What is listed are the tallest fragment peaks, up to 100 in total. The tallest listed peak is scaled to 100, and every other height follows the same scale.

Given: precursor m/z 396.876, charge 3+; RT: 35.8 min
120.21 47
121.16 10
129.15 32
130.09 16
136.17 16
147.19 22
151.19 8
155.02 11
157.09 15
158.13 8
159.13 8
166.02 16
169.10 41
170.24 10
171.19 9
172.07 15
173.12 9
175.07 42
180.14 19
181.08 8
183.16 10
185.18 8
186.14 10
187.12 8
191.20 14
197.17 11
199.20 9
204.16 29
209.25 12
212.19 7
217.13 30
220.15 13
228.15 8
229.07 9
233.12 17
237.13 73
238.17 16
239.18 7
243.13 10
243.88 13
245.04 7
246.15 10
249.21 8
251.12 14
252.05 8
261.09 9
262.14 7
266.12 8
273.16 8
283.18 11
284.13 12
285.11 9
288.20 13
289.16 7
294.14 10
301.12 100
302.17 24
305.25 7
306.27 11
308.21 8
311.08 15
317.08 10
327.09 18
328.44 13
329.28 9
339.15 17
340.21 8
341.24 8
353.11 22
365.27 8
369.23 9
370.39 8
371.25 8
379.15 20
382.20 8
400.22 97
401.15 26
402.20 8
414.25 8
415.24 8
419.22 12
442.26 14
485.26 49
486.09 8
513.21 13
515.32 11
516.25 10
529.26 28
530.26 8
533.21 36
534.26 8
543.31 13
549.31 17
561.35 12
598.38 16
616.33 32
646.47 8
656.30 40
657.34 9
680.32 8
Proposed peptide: VHYLFGGNPGK
Match confidence: 0.99
Lower-ranked matches: n/a
Mods: none; Molecular formula: C56H81N15O14; Theoretical neutral mass: 1187.6087 Da; Cleavages seen: 7 of 10; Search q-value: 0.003; Protein: Muskelin (MKLN1, Q9UL63); Position in protein: 597-607
Peak annotations: F immonium at 120.21; y1-H2O at 129.15; Y immonium at 136.17; y1 at 147.19; y2-H2O at 186.14; y2 at 204.16; b2 at 237.13; y3-H2O at 283.18; y3-NH3 at 284.13; y3 at 301.12; b3-H2O at 382.20; b3 at 400.22; b3 isotope at 401.15; y4 at 415.24; y6 at 529.26; y6 isotope at 530.26

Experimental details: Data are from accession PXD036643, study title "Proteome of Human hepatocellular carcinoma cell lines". The biological source of the sample is Homo sapiens. Conditions of this sample: run type: fraction series; strain: HCCLM3; material: cultured cells; health: hepatocellular carcinoma; medium: DMEM with 10% fetal bovine serum; extract: whole-cell lysate tryptic peptides, high-pH reversed-phase fractionated; fraction: 6. Digestion protease: trypsin. Spectra were acquired by HCD fragmentation; the instrument was Q Exactive HF. Expect fragment mass errors of up to 0.5 m/z.